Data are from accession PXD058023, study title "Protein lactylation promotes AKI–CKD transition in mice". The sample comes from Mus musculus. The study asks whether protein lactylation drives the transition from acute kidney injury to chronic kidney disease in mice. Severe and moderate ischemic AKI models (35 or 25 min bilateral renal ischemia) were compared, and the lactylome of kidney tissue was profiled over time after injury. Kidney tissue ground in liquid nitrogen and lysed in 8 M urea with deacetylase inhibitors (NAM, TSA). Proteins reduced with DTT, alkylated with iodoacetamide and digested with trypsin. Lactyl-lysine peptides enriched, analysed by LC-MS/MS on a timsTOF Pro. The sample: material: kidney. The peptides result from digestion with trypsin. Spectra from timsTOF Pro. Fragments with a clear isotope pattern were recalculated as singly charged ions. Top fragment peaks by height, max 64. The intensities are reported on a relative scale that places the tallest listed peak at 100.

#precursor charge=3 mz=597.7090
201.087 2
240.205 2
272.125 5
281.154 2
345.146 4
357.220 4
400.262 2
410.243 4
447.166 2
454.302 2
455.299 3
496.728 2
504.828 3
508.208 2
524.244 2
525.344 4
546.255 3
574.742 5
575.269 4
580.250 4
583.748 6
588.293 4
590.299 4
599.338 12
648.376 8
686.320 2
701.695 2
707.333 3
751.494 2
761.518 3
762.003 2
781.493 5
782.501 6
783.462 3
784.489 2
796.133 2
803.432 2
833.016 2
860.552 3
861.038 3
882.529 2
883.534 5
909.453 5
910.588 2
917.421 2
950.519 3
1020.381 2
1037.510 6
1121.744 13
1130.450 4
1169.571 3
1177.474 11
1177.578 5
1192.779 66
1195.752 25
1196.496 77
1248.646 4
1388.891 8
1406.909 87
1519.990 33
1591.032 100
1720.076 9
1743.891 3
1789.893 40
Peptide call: AEAIK[hydroxyisobutyryl]ALVKPQAIKPK (0.90)
Elemental formula: C83H147N21O22
Precursor mass error: +1.2 ppm
Intensity explained: 53%
Bonds covered: 9 of 15
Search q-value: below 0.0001
Order not shown by the fragments: P10-K16
Ion assignments: b2 = 201.087; b3 = 272.125; internal-PQAI = 410.243; y8++ = 455.299; y9++ = 504.828; b5 = 599.338; y7 = 781.493; b7 = 783.462; b8 = 882.529; y10 = 1121.744; y11 = 1192.779; y12 = 1406.909; y13 = 1519.990; y14 = 1591.032; y15 = 1720.076